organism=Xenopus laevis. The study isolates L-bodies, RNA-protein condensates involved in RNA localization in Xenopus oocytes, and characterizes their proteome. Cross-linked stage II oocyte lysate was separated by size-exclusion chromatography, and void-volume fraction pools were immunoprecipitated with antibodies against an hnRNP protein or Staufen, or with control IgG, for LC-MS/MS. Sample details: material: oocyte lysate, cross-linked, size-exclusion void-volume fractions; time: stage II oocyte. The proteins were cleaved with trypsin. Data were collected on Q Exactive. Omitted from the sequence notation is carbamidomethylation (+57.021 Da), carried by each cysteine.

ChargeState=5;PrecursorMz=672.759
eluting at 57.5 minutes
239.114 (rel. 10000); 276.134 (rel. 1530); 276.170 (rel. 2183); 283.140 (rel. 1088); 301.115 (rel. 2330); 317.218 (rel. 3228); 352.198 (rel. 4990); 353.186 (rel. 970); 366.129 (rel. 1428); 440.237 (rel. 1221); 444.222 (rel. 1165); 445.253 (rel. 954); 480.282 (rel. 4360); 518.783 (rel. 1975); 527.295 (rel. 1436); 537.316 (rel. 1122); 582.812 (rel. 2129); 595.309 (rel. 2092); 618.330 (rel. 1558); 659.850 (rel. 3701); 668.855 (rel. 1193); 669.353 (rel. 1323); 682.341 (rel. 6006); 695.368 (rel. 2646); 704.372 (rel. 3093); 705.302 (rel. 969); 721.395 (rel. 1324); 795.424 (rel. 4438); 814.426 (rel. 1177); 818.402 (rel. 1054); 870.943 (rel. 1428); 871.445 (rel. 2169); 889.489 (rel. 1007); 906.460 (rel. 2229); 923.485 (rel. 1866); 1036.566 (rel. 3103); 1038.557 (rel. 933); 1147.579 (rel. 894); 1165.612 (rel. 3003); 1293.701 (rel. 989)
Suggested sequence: THIGKPSPAFQATALVNGEFKEIQLSDYLGK, 99%
Modified residues: none | Molecular formula: C153H239N39O46 | Monoisotopic mass: 3358.7561 Da | Cleavages seen: 19 of 30
Assigned peaks: 239.114 (b2+), 276.134 (int FQ), 276.170 (int FK), 301.115 (int NGE), 317.218 (y3+), 352.198 (b3+), 366.129 (int SDY), 444.222 (int PAFQ), 445.253 (b9++), 480.282 (y4+), 518.783 (b10++), 537.316 (b5+), 582.812 (b11++), 595.309 (y5+), 618.330 (b12++), 659.850 (b13-H2O++), 668.855 (b13++), 669.353 (parent-NH3^5), 682.341 (y6+), 695.368 (b14-H2O++), 704.372 (b14++), 721.395 (b7+), 795.424 (y7+), 870.943 (y15++), 871.445 (y15++ M+1), 889.489 (b9+), 906.460 (y8-NH3+), 923.485 (y8+), 1036.566 (b10+), 1147.579 (b11-NH3+), 1165.612 (y10+), 1293.701 (y11+)